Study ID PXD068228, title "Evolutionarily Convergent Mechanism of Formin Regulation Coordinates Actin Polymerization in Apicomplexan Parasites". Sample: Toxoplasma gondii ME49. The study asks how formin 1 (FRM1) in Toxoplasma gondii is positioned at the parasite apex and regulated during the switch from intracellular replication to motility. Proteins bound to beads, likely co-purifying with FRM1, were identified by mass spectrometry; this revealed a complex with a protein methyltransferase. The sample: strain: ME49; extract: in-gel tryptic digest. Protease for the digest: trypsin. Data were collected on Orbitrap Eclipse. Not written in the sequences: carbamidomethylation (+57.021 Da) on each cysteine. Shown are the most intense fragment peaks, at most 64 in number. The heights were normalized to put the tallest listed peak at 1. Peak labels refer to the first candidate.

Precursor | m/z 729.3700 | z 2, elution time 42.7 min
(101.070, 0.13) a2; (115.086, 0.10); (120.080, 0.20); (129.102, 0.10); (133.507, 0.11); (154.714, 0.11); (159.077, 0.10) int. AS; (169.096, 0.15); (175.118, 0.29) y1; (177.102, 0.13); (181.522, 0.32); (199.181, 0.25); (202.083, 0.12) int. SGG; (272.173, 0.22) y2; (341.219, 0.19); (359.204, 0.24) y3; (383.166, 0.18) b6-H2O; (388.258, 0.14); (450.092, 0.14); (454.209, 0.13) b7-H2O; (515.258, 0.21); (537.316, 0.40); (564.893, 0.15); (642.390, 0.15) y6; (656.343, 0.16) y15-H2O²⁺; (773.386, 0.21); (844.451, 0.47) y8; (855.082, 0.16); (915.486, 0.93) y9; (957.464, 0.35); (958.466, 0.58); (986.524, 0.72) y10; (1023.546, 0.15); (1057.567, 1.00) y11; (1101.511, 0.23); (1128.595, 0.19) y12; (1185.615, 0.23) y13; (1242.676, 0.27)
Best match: GASGGAAAADSGLLSPR
How sure: 99%
Modified residues: none; Molecular formula: C59H100N20O23; Monoisotopic mass: 1456.7270 Da; Share of listed intensity explained: 53%; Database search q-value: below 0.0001; Protein: ENTH domain-containing protein (TGME49_301410, A0A125YS91); Measured neutral mass: 1456.725 Da; Residues whose order the peaks leave open: G1-G4, D10-S11, G12-L14